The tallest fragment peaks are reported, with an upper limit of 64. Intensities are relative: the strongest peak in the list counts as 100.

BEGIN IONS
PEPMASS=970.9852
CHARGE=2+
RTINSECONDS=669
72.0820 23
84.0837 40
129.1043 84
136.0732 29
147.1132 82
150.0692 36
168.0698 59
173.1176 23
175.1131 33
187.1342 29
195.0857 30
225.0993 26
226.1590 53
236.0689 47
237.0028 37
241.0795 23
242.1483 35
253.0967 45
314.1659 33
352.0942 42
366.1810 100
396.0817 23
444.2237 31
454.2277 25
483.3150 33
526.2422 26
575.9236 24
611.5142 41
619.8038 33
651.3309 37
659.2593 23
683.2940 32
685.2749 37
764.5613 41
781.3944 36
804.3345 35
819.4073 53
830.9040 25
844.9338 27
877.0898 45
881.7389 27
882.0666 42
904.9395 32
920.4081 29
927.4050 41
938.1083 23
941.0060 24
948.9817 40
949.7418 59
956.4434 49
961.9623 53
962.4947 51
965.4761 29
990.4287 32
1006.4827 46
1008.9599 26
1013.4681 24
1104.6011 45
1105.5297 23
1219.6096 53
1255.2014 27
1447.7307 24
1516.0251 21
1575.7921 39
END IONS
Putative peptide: DHLQETITLKEEEAER, probability 80%
Neutral mass: 1939.956 Da
Fragment assignments: y1 at 175.1131, y12 at 1447.7307, y13 at 1575.7921, y14^2 at 844.9338, b2 at 253.0967, b3 at 366.1810, b14^2 at 819.4073, y11-NH3^2 at 651.3309, y15-NH3^2 at 904.9395, a2 at 225.0993, precursor-H2O^2 at 961.9623, precursor-NH3^2 at 962.4947, Imm-K-NH3 at 84.0837

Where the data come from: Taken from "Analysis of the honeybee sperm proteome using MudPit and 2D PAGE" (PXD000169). organism=Apis mellifera. The study catalogues the proteins of honeybee sperm. Sperm was separated from seminal fluid of pooled ejaculates from sexually mature males and analysed by 2D PAGE with LC-MS of spots and by gel-free MudPIT. The sample: material: sperm; time: adult male, 2-3 weeks after emergence; method: MudPIT, strong cation exchange then C18, Agilent QTOF. The peptides come from proteins digested with trypsin.